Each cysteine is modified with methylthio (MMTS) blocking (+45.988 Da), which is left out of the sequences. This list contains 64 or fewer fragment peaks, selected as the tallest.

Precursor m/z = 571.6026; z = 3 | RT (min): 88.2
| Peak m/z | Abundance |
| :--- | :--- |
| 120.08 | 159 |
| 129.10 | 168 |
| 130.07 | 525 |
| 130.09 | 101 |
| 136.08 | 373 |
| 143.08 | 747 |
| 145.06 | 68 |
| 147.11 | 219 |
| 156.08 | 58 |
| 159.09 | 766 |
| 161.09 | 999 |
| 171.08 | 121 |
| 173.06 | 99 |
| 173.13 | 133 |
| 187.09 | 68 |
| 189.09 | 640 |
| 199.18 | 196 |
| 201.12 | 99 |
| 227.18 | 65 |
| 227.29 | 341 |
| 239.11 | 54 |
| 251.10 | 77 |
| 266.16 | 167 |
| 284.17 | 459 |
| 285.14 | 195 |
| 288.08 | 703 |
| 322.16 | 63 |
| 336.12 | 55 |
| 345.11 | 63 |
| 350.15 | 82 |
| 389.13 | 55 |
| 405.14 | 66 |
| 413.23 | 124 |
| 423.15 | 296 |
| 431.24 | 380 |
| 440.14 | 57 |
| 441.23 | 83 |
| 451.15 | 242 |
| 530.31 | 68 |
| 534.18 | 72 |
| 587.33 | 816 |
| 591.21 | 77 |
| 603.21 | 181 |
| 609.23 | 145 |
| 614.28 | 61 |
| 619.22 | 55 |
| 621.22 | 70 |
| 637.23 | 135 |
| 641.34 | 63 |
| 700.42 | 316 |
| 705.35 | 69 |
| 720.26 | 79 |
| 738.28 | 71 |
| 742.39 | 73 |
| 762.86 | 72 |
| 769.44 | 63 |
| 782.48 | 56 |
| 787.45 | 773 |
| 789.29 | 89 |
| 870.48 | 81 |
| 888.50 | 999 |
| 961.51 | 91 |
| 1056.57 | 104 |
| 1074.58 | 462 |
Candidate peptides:
#1 STN(+0.98)GDYWTSLGVFHK [very strong]
Chemical formula: C78H109N19O25
Calculated monoisotopic mass: 1711.7842 Da
Measured neutral mass: 1711.786 Da
Fragment ions:
imm(F): 120.08
y(1)-H2O: 129.10
y(1)-NH3: 130.09
imm(Y): 136.08
int. N(+0.98)G-CO: 145.06
y(1): 147.11
imm(W): 159.09
a(2): 161.09
b(2)-H2O: 171.08
int. N(+0.98)G: 173.06
int. SL-CO: 173.13
b(2): 189.09
int. SL: 201.12
y(2)-H2O: 266.16
y(2): 284.17
int. FH: 285.14
int. N(+0.98)GD: 288.08
int. YW-CO: 322.16
int. GDY: 336.12
int. YW: 350.15
int. TN(+0.98)GD: 389.13
y(3)-H2O: 413.23
y(3): 431.24
int. GVFH: 441.23
int. N(+0.98)GDY: 451.15
y(4): 530.31
y(5): 587.33
b(6)-H2O: 621.22
y(6): 700.42
y(12)++: 705.35
y(13)++: 762.86
y(7)-H2O: 769.44
y(7): 787.45
y(8)-H2O: 870.48
y(8): 888.50
y(9)-H2O: 1056.57
y(9): 1074.58

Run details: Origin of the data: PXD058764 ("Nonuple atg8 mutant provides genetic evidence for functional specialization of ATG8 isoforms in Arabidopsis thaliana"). Species of origin: Arabidopsis thaliana. Sample conditions: strain: Col-0; material: seedlings, 7-day-old; extract: streptavidin pull-down of biotinylated proteins, on-bead trypsin digest. Digestion enzyme: trypsin. For these measurements the instrument was Orbitrap Exploris 480 and fragmentation was done by HCD.